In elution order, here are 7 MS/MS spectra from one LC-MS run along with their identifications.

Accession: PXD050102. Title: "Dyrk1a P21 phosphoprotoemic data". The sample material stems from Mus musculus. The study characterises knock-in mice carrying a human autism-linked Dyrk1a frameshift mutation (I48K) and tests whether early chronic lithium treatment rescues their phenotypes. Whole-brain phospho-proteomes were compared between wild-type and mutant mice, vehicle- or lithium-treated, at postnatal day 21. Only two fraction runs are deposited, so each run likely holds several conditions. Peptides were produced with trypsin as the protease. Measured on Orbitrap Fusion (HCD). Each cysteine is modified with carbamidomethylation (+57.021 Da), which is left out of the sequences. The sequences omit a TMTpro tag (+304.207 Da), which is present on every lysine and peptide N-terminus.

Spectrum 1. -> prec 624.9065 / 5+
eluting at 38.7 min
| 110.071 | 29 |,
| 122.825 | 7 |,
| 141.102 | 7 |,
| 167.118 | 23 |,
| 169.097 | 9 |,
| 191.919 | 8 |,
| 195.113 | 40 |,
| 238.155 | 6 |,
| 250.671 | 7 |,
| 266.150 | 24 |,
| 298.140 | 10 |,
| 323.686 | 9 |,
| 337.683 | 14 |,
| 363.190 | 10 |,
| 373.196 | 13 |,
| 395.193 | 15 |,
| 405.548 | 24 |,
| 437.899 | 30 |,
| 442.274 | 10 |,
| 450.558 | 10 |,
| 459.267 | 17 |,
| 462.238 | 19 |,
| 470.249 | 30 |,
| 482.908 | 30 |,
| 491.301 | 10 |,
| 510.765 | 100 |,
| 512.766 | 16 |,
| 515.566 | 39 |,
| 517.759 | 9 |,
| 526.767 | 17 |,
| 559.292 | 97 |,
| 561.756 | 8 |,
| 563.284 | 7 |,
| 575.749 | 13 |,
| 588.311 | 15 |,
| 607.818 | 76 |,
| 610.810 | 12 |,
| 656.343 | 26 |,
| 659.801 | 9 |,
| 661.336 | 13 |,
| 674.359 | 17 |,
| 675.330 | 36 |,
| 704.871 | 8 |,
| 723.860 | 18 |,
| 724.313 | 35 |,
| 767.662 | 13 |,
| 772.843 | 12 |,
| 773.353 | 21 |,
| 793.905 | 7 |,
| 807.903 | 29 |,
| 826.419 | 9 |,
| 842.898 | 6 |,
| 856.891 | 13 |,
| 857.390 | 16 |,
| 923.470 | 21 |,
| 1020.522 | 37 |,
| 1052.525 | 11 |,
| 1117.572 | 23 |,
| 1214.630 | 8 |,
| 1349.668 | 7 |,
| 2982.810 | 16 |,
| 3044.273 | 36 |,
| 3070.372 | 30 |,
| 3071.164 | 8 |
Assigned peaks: 110.071 immonium H | 141.102 internal PA-CO | 167.118 internal PP-CO | 169.097 internal PA | 195.113 internal PP | 266.150 internal PPA | 298.140 internal PAE | 337.683 b_3-H3PO4++ | 363.190 y_7++ | 373.196 y_11+++ | 395.193 internal PAEP | 405.548 y_12+++ | 437.899 y_13+++ | 442.274 b_1 | 459.267 y_5 | 462.238 y_9++ | 470.249 y_14+++ | 510.765 y_10++ | 515.566 b_11+++ | 526.767 b_7-H3PO4++ | 559.292 y_11++ | 563.284 internal PAEPPA | 575.749 b_7++ | 588.311 y_6 | 607.818 y_12++ | 610.810 b_9-H3PO4++ | 656.343 y_13++ | 659.801 b_9++ | 674.359 b_3-H3PO4 | 675.330 b_10-H3PO4++ | 704.871 y_14++ | 723.860 b_11-H3PO4++ | 772.843 b_11++ | 807.903 b_13-H3PO4++ | 826.419 y_8 | 856.891 b_13++ | 857.390 b_13++ iso1 | 923.470 y_9 | 1020.522 y_10 | 1052.525 b_7-H3PO4 | 1117.572 y_11 | 1214.630 y_12 | 1349.668 b_10-H3PO4
Leading candidate: HS[+79.9663]YPGSHPAEPPAPPPPPPTHEGLGGR, 0.95

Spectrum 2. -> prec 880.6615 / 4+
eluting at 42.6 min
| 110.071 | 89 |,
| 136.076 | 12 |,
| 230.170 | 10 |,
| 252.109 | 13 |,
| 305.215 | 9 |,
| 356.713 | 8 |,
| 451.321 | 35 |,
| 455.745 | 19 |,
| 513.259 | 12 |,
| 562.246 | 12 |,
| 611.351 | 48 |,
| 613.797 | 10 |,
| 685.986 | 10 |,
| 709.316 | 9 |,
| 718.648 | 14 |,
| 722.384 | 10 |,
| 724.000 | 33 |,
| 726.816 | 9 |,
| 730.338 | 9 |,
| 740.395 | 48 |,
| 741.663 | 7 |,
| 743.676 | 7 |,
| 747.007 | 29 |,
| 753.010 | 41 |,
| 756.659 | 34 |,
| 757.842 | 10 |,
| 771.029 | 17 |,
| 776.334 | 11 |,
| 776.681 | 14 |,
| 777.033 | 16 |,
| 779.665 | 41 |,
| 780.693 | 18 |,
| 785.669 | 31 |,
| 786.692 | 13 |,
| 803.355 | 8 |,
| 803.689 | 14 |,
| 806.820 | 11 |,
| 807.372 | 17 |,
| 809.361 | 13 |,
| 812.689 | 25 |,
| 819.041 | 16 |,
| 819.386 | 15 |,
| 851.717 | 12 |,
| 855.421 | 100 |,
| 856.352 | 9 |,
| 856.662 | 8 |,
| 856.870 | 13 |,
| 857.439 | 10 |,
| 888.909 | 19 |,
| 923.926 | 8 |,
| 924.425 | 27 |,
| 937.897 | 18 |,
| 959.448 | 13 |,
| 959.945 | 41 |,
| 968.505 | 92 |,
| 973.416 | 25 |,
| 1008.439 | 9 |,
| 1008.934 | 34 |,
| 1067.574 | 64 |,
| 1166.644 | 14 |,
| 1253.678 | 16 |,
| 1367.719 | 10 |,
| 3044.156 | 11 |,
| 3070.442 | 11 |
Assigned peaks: 110.071 immonium H | 136.076 immonium Y | 252.109 internal HN | 305.215 intact tag | 356.713 b_3++ | 451.321 y_1 | 455.745 b_5-H3PO4++ | 611.351 y_2 | 722.384 y_3-H2O | 740.395 y_3 | 855.421 y_4 | 923.926 b_13-H3PO4++ | 959.448 b_14-H3PO4++ | 968.505 y_5 | 1067.574 y_6 | 1166.644 y_7 | 1253.678 y_8 | 1367.719 y_9
Leading candidate: NHRES[+79.9663]NSNQCVYAAHNSVVIDECK, 0.95

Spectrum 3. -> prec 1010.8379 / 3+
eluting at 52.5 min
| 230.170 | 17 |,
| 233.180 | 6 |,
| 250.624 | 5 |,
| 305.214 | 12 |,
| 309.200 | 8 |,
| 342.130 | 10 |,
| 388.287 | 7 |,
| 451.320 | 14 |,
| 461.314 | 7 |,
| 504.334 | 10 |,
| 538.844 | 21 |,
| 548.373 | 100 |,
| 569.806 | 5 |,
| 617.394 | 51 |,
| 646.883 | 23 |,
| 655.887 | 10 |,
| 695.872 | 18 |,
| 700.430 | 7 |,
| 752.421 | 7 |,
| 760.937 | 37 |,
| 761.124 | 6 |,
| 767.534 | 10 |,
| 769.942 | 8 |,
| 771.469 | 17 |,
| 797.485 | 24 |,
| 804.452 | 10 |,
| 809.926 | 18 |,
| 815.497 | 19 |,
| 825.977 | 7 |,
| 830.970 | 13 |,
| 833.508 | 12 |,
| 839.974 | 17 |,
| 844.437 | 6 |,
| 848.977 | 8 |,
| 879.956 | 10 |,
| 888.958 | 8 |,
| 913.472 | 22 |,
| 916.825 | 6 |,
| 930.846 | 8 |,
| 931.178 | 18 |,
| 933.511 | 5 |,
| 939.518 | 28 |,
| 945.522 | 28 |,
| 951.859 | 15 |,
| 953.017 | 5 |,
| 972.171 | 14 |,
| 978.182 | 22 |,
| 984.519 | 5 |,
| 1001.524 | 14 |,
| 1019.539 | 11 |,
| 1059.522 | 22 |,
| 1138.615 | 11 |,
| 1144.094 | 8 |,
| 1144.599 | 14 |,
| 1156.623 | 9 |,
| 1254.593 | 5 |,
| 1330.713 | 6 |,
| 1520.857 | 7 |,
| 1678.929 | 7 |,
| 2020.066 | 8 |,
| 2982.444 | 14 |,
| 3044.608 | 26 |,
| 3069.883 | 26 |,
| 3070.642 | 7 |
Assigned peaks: 305.214 intact tag | 309.200 y_3-H3PO4++ | 342.130 internal PED | 451.320 y_1 | 461.314 b_1 | 504.334 b_3++ | 538.844 b_4-H3PO4++ | 548.373 y_2 | 617.394 y_3-H3PO4 | 646.883 b_6-H3PO4++ | 695.872 b_6++ | 760.937 b_8-H3PO4++ | 804.452 b_9-H3PO4++ | 809.926 b_8++ | 815.497 y_5-H3PO4 | 839.974 b_10-H3PO4++ | 844.437 b_9-H2O++ | 879.956 b_10-H2O++ | 888.958 b_10++ | 913.472 y_5 | 953.017 b_12-H3PO4++ | 978.182 precursor-H3PO4+++ | 1059.522 b_13++ | 1156.623 y_8-H3PO4 | 1254.593 y_8 | 1520.857 b_8-H3PO4 | 1678.929 b_10-H3PO4 | 2020.066 b_13-H3PO4
Leading candidate: RKNS[+79.9663]TDLDSAPEDPTS[+79.9663]PK, 0.95

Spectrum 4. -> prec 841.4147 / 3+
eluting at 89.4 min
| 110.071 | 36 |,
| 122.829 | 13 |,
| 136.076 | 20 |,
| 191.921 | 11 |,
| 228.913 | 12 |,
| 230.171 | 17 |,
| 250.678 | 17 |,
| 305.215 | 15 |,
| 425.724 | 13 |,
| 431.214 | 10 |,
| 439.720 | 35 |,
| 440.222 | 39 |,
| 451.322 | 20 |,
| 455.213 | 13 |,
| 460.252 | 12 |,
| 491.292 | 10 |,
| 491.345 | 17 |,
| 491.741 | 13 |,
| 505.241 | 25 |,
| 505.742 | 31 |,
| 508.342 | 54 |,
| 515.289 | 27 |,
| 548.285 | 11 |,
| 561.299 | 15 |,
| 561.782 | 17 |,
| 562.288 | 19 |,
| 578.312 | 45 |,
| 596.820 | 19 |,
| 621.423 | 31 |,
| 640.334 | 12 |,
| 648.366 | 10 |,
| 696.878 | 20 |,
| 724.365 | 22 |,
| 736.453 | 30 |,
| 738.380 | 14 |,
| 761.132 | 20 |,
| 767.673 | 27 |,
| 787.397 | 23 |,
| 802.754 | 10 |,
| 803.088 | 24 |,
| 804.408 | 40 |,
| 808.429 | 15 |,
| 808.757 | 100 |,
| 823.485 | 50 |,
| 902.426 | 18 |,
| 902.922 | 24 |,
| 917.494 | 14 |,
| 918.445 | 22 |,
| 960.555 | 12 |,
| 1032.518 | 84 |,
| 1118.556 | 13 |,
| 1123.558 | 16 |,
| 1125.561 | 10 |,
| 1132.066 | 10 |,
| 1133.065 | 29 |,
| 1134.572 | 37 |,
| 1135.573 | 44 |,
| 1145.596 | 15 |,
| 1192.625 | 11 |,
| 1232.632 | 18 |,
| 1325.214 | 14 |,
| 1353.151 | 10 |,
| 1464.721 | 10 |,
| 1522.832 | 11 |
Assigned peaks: 110.071 immonium H | 136.076 immonium Y | 305.215 intact tag | 451.322 y_1 | 455.213 internal PELD | 508.342 y_2 | 515.289 y_7-H3PO4++ | 578.312 b_3 | 596.820 y_8-H3PO4++ | 621.423 y_3 | 640.334 y_9-H3PO4++ | 696.878 y_10-H3PO4++ | 736.453 y_4 | 804.408 b_5 | 808.757 precursor-H3PO4+++ | 823.485 y_5 | 902.426 b_14-H3PO4++ | 902.922 b_14-H3PO4++ iso1 | 917.494 b_6 | 960.555 y_6 | 1032.518 b_7 | 1145.596 b_8 | 1192.625 y_8-H3PO4 | 1232.632 b_9 | 1464.721 b_11-H3PO4
Leading candidate: GESPELDLSYS[+79.9663]HSDLGK, 0.99

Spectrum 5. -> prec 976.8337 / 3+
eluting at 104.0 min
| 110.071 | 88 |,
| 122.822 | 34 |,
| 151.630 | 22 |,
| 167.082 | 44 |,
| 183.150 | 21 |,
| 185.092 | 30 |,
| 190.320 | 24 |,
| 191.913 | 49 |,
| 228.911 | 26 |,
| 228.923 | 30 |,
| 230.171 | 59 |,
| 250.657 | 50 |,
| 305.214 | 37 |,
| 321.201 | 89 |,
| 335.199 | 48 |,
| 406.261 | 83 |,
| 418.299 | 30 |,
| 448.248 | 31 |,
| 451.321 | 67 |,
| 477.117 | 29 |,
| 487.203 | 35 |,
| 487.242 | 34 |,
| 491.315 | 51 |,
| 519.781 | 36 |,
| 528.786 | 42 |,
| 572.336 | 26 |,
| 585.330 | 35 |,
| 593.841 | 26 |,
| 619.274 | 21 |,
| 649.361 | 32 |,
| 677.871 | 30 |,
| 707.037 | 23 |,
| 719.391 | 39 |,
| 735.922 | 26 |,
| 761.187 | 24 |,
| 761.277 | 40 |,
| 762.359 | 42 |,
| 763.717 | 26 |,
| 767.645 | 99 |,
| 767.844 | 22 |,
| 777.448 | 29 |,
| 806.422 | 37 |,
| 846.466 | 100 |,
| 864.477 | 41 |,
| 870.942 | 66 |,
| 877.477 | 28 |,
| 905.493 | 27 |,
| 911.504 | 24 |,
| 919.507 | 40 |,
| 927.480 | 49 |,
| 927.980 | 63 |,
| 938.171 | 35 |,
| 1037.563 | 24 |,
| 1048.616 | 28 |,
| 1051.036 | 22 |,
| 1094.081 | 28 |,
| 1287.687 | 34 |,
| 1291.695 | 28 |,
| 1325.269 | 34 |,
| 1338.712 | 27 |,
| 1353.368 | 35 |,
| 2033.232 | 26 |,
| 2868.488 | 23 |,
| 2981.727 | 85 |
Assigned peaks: 110.071 immonium H | 305.214 intact tag | 406.261 a_1 | 451.321 y_1 | 519.781 b_7-H2O++ | 528.786 b_7++ | 585.330 b_8++ | 649.361 b_9++ | 677.871 b_10++ | 719.391 b_4 | 777.448 y_4-H3PO4 | 806.422 b_12++ | 864.477 y_5-H3PO4 | 870.942 b_13++ | 919.507 b_6 | 927.480 b_14++ | 927.980 b_14++ iso1
Leading candidate: EGLDISHLQGQEELLSS[+79.9663]QEK, 0.90 or EGLDISHLQGQEELLS[+79.9663]SQEK, 0.05
The peaks do not settle the modification site.

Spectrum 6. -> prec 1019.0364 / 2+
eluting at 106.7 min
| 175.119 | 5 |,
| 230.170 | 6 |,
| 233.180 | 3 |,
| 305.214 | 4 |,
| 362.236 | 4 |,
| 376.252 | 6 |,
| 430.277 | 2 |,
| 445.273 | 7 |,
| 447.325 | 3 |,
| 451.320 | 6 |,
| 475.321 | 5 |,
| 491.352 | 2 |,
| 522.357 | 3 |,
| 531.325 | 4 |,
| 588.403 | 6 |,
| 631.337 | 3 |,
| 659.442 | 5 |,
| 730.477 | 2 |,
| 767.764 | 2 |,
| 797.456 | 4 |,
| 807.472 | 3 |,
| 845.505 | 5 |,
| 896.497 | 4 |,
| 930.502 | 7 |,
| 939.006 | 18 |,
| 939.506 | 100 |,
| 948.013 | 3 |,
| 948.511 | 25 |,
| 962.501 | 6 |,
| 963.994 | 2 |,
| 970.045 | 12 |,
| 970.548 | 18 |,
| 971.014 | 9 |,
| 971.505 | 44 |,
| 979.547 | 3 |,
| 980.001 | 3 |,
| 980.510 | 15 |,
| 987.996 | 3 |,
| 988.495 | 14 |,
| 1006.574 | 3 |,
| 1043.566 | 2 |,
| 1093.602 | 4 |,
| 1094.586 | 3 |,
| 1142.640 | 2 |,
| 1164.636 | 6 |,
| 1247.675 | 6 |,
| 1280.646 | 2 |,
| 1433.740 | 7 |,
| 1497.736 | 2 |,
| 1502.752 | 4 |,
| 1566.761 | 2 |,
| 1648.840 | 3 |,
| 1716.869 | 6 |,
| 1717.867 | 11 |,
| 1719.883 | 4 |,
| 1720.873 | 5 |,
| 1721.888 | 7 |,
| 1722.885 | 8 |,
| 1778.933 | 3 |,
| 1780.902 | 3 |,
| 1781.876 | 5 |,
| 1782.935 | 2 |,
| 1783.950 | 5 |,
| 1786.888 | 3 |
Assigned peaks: 305.214 intact tag | 362.236 b_1 | 447.325 a_2 | 451.320 y_1 | 475.321 b_2 | 522.357 y_2 | 588.403 b_3 | 659.442 b_4 | 730.477 b_5 | 797.456 y_5 | 845.505 b_6 | 970.045 precursor-H3PO4++ | 970.548 precursor-H3PO4++ iso1 | 1043.566 b_8-H3PO4 | 1094.586 y_8-H3PO4 | 1142.640 b_9-H3PO4 | 1280.646 y_10-H3PO4
Leading candidate: GILAADES[+79.9663]VGSMAK, 0.85

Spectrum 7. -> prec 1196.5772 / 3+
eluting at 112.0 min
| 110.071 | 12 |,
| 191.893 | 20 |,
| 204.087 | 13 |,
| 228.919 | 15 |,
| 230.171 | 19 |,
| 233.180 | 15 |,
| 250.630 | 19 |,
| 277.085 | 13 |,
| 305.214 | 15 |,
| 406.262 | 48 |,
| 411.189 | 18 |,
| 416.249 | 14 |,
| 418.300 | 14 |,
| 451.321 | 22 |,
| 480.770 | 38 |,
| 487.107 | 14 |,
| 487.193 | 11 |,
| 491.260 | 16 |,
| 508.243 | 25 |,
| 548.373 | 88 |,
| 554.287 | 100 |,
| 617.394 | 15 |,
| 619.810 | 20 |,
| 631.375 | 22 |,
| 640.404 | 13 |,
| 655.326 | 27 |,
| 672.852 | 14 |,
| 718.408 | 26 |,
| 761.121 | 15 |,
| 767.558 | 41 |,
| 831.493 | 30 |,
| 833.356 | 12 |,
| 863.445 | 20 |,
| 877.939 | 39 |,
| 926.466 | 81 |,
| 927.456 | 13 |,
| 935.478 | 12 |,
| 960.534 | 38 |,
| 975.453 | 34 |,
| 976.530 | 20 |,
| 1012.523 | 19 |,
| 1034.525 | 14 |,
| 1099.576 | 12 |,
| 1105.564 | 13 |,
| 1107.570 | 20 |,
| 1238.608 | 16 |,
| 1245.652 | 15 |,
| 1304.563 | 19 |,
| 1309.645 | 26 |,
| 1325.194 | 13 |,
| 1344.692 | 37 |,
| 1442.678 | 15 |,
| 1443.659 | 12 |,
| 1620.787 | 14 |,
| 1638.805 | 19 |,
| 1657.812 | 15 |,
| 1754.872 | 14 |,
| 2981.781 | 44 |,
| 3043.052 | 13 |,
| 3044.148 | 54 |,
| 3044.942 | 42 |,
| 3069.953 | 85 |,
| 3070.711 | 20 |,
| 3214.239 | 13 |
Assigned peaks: 277.085 internal EM[+15.9949] | 305.214 intact tag | 406.262 b_1 | 411.189 internal ESPP | 451.321 y_1 | 508.243 internal PPPSE | 548.373 y_2 | 617.394 y_3-H3PO4 | 631.375 b_3 | 672.852 y_10-H3PO4++ | 718.408 b_4 | 831.493 b_5 | 877.939 y_14-H3PO4++ | 926.466 y_15-H3PO4++ | 960.534 b_6 | 975.453 y_15++ | 1034.525 y_6-H3PO4 | 1105.564 y_7-H3PO4 | 1107.570 b_7 | 1238.608 b_8 | 1245.652 b_9-CH4SO | 1309.645 b_9 | 1344.692 y_10-H3PO4 | 1442.678 y_10 | 1620.787 b_12-H2O | 1638.805 b_12 | 1657.812 y_13-H3PO4 | 1754.872 y_14-H3PO4
Leading candidate: TPQSLEM[+15.9949]MAIESPPPSEPAAAECQS[+79.9663]PK, 0.99